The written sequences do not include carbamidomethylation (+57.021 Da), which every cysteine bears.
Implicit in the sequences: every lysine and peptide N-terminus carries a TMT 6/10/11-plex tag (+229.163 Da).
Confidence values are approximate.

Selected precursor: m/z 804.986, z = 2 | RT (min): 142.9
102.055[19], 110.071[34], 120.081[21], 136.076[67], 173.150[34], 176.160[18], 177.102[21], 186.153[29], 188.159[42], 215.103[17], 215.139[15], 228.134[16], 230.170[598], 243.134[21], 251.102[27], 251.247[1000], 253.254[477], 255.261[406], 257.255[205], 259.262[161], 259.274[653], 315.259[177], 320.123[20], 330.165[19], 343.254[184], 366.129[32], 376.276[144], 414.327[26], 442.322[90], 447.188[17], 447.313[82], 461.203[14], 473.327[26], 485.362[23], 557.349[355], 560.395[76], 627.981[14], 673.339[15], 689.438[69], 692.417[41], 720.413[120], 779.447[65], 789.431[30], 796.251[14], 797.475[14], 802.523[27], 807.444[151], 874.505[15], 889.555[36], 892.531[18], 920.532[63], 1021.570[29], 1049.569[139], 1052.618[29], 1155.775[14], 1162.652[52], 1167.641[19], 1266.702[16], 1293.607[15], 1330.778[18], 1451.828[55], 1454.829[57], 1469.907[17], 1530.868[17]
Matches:
#1 LVDYSIEIAK (confident, 99%)
Formula: C69[13C]8H127N13[15N]2O21 | Calculated mass: 1607.9540 Da | Intensity explained: 44% | Cleavages seen: 9 of 9 | Species: Mytilus galloprovincialis | Residues the ladder does not order: none
Labelled peaks: imm. E at 102.055, imm. Y at 136.076, cleaved tag at 230.170, a1 at 315.259, internal SIE at 330.165, b1 at 343.254, internal DYS at 366.129, y1 at 376.276, a2 at 414.327, b2 at 442.322, y2 at 447.313, b3 at 557.349, y3 at 560.395, y4 at 689.438, a4 at 692.417, b4 at 720.413, a5 at 779.447, b5-H2O at 789.431, y5 at 802.523, b5 at 807.444, y6 at 889.555, a6 at 892.531, b6 at 920.532, a7 at 1021.570, b7 at 1049.569, y7 at 1052.618, b8 at 1162.652, y8 at 1167.641, y9 at 1266.702

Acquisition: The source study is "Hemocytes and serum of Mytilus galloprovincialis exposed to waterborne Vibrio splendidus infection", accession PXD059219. Taxon: Mytilus galloprovincialis. Experimental condition: run type: fraction series; material: hemocytes; tmt mix: 5 control and 5 Vibrio splendidus infected pools; fraction: high pH fraction 5. The sample was digested using trypsin. The instrument was LTQ Orbitrap Elite.